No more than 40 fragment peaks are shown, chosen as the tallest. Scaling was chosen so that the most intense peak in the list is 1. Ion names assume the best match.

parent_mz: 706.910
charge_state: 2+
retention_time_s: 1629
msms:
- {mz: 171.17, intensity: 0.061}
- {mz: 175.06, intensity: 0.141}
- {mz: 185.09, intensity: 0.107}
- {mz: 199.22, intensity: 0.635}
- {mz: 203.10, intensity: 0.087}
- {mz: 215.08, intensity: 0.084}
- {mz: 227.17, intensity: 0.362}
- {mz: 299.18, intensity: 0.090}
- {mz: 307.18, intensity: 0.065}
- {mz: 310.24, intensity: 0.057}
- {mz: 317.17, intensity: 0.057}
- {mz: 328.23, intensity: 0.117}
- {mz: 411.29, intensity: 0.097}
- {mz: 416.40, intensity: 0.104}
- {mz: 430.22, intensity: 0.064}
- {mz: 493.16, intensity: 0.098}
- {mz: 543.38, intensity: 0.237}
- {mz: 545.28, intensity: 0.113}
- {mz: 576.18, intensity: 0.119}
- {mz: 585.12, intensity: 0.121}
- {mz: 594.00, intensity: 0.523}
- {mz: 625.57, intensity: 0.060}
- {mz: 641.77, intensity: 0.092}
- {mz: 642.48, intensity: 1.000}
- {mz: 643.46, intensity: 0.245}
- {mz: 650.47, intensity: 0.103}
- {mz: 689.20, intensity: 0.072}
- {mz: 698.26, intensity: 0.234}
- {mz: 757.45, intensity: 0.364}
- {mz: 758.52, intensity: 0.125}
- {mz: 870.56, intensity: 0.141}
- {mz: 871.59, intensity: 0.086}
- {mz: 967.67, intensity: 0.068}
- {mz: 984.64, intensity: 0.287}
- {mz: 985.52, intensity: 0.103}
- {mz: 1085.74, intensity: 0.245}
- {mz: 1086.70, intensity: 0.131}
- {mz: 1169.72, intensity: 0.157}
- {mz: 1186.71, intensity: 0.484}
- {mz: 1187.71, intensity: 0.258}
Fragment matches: {"175.06": "y1 +R", "416.40": "y3 +KI", "545.28": "y4 +E", "642.48": "y5 +P", "757.45": "y6 +D", "870.56": "y7 +I", "984.64": "y8 +N", "493.16": "y8^2", "1085.74": "y9 +T", "1186.71": "y10 +T", "594.00": "y10^2", "650.47": "y11^2 +I", "227.17": "b2 +II", "328.23": "b3 +T", "543.38": "b5 +TN", "625.57": "y5-17", "967.67": "y8-17", "1169.72": "y10-17", "585.12": "y10-18^2", "310.24": "b3-18", "411.29": "b4-18", "199.22": "a2", "698.26": "p-18^2", "643.46": "y5 13C", "758.52": "y6 13C", "871.59": "y7 13C", "985.52": "y8 13C", "1086.70": "y9 13C", "1187.71": "y10 13C"}
First choice: IITTNIDPEKIR (confidence 99%)
Elemental formula: C62H109N17O20 | Monoisotopic mass: 1411.8035 Da | From protein: Polyribonucleotide nucleotidyltransferase (pnp, B8I2R5) | Residues: 556-567 | Taxon: Ruminiclostridium cellulolyticum | Neutral mass: 1411.805 Da | Residues whose order the peaks leave open: K10-I11

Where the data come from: The peptides result from digestion with trypsin. The measurements used LTQ Orbitrap Elite as the mass spectrometer and HCD for fragmentation. Expect fragment mass errors of up to 0.5 m/z.